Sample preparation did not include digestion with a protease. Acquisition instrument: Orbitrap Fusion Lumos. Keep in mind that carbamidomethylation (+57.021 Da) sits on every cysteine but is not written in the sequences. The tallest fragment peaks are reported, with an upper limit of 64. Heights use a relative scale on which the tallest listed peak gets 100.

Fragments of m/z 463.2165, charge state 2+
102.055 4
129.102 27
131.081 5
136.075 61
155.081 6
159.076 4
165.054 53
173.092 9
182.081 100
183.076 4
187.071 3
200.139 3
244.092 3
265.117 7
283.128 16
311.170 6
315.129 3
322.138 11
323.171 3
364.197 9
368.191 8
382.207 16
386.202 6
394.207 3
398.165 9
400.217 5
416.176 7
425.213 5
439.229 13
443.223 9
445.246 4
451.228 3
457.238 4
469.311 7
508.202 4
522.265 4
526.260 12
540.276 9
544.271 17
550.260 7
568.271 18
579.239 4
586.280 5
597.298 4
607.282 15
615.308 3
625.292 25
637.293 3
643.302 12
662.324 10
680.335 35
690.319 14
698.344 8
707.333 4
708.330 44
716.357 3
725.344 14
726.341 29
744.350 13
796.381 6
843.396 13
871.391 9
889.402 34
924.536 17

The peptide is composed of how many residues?
It has 9 residues.

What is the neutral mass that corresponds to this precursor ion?
It comes to 924.418 Da, via (m/z − 1.00728) × 2.

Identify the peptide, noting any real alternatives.
EAKAGEGTY
Estimated probability: 99%
Competing matches: none

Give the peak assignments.
102.055 (a1+); 131.081 (internal-GT-CO); 136.075 (immonium Y); 159.076 (internal-GT); 173.092 (a2+); 182.081 (y1+); 183.076 (b2-H2O+); 187.071 (internal-GE); 200.139 (internal-AK); 244.092 (internal-GEG); 265.117 (y2-H2O+); 283.128 (y2+); 311.170 (b3-H2O+); 315.129 (internal-AGEG); 322.138 (y3-H2O+); 382.207 (b4-H2O+); 386.202 (internal-KAGE); 400.217 (b4+); 439.229 (b5-H2O+); 457.238 (b5+); 508.202 (y5-H2O+); 568.271 (b6-H2O+); 579.239 (y6-H2O+); 586.280 (b6+); 615.308 (a7+); 625.292 (b7-H2O+); 643.302 (b7+); 707.333 (y7-H2O+); 716.357 (a8+); 725.344 (y7+); 726.341 (b8-H2O+); 744.350 (b8+); 796.381 (y8+)